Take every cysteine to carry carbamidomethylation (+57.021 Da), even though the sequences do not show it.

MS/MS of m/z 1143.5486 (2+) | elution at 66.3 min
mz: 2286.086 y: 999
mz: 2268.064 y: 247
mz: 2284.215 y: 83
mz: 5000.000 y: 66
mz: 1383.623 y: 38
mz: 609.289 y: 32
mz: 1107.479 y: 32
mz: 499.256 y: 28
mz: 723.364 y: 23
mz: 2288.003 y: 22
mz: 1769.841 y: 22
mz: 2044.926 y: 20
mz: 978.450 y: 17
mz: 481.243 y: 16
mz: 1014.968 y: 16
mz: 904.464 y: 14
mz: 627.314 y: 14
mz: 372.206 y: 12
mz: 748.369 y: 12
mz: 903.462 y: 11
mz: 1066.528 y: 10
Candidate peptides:
* QLQEQIYYLETECHYLR: 99%
Modifications: only the fixed ones
Formula: C102H152N26O32S
Theoretical neutral mass: 2285.0787 Da
Precursor error: +1.7 ppm
Backbone bonds with an ion: 8 of 16
Stretches of unproven order: Q1-L2, Q3-E4, I6-Y7, T11-E12, C13-R17
Explained peaks:
- 481.243: b4-H2O
- 499.256: b4
- 609.289: b5-H2O
- 627.314: b5
- 723.364: b6-NH3
- 748.369: y5
- 903.462: b7
- 978.450: y7
- 1066.528: b8
- 1107.479: y8
- 1383.623: y10
- 1769.841: y13-H2O
- 2044.926: y15
- 2286.086: parent

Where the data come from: Biological source: Adineta vaga. Sample conditions: material: whole animal soluble protein extract. The protein sample was treated with trypsin for digestion. Mass spectrometer: timsTOF Pro.